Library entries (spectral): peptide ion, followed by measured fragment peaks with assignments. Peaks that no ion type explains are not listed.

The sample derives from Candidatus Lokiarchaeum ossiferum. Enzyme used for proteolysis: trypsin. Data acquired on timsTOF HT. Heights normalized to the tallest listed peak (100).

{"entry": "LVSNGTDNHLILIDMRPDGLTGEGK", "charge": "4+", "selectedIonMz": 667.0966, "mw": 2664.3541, "mz": [818.4084,580.7919,751.3823,851.4294,808.4306,807.9363,789.3939,821.4113,1047.5327,698.6967,331.1227,694.8472,390.1916,1126.5811,661.3480], "int": [100.0,40.4,21.7,15.5,11.9,10.0,9.2,5.1,4.6,4.5,4.2,4.2,3.9,3.9,3.8], "label": ["y23+++","y11++","y14++","y24+++","y15++ iso1","y15++","y22+++","b23+++","y19++","y19+++","internal TDN","y13++","y4","y21++","y7"]}
ID confidence: 0.99

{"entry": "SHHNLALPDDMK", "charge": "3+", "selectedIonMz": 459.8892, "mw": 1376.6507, "mz": [605.2612,660.3187,328.1099,295.1438,508.2052,589.2814,476.2011,362.1519,359.6813,587.2448,448.2017], "int": [100.0,60.6,32.3,26.5,26.5,21.6,17.4,15.8,12.4,10.2,8.8], "label": ["y5","b6","internal PDD","b5++","y4","b5","b4","b3","y6++","y5-H2O","a4"]}
ID confidence: 0.99

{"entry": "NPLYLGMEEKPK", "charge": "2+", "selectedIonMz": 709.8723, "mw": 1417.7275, "mz": [931.4908,1094.5537,818.4097,652.8510,701.3613,488.2495,761.3825,658.3493,601.3305,325.1897,501.3054,297.1890,1208.6383,584.3133,643.8466,374.2079,630.3431,1207.6379,470.2347,700.8608,466.2534,547.7778,307.1764,1175.5837,471.2198,308.1562,612.3359], "int": [100.0,94.7,90.4,61.9,50.4,44.6,22.0,20.5,19.1,17.8,16.6,14.0,12.8,12.0,11.1,9.6,9.6,9.4,9.1,8.4,8.1,7.8,7.6,7.6,7.1,6.8,6.4], "label": ["y8","y9","y7","y11++","parent-NH3++","b4","y6","b6","b5","b3","y4","a3","y10 iso1","b5-NH3","y11-H2O++","internal PLY","y5","y10","b4-H2O","parent-H2O++","y8++","y9++","b3-H2O","b10","b4-NH3","b3-NH3","y5-H2O"]}
ID confidence: 0.99

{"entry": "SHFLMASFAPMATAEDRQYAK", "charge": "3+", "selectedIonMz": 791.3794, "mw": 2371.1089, "mz": [1075.0194,372.1637,944.4417,1074.5209,485.2489,690.8323,1000.9725,225.0962,785.3801,878.9232,687.3334,774.3654,545.2644,992.4584,306.1450,909.4539,843.3974,726.3487,610.7897], "int": [100.0,57.3,57.1,52.9,51.3,48.1,41.9,34.6,20.7,19.4,17.2,15.9,14.4,14.2,14.2,13.6,13.3,11.6,11.3], "label": ["y19++ iso1","b3","y17++","y19++","b4","y12++","y18++","b2","parent-H2O+++","y16++","b6","b7","b10++","b9","internal ASF","y7","y15++","y13++","b11++"]}
ID confidence: 0.99